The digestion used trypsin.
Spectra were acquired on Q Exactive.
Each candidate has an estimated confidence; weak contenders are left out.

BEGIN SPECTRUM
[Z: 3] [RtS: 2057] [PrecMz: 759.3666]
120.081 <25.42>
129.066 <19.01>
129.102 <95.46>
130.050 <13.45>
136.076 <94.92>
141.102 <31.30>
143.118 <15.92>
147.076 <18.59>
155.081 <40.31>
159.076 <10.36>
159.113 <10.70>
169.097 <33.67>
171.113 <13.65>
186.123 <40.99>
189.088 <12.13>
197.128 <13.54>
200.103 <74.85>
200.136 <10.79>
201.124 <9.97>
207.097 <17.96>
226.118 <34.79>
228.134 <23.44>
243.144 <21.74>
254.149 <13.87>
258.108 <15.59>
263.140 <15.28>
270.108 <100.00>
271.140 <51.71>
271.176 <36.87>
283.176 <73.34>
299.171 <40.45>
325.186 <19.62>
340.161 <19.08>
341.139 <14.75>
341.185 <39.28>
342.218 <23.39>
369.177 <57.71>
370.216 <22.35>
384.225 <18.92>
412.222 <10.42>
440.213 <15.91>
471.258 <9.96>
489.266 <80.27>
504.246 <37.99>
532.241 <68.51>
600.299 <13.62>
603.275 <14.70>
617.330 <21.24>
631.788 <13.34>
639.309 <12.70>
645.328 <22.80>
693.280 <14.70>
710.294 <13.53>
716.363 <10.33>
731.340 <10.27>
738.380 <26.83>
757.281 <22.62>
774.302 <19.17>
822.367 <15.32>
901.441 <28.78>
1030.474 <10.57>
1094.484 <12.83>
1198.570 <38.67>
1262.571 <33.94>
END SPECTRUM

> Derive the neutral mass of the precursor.
2275.078 Da, i.e. (m/z − 1.00728) × 3.

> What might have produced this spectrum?
1) AGAVAPGDVYIPAGNTGM(+15.99)EPGKTS	confident, 99%

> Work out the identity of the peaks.
- 207.097: y2
- 489.266: y5
- 822.367: y8
- 1094.484: y11
- 1262.571: y13
- 631.788: y13++
- 129.066: b2
- 200.103: b3
- 299.171: b4
- 639.309: b8
- 738.380: b9
- 901.441: b10
- 189.088: y2-H2O
- 471.258: y5-H2O
- 600.299: y6-H2O
- 1030.474: y11-CH4SO
- 1198.570: y13-CH4SO
- 271.176: a4
- 226.118: int. APG
- 228.134: int. GAV
- 270.108: int. PGD
- 283.176: int. PGK
- 325.186: int. VAPG
- 340.161: int. PAGN
- 369.177: int. PGDV
- 384.225: int. PGKT
- 412.222: int. EPGK
- 532.241: int. PGDVY
- 645.328: int. PGDVYI
- 136.076: imm Y

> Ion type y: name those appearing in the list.
y2, y5, y8, y11 and y13.

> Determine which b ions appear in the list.
b2, b3, b4, b8, b9 and b10.

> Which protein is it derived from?
60S acidic ribosomal protein P0 (AA0117_g6900, A0A4Q4NG78, Alternaria alternata), residues 111 to 134; it is shared, with other genes numbering 2.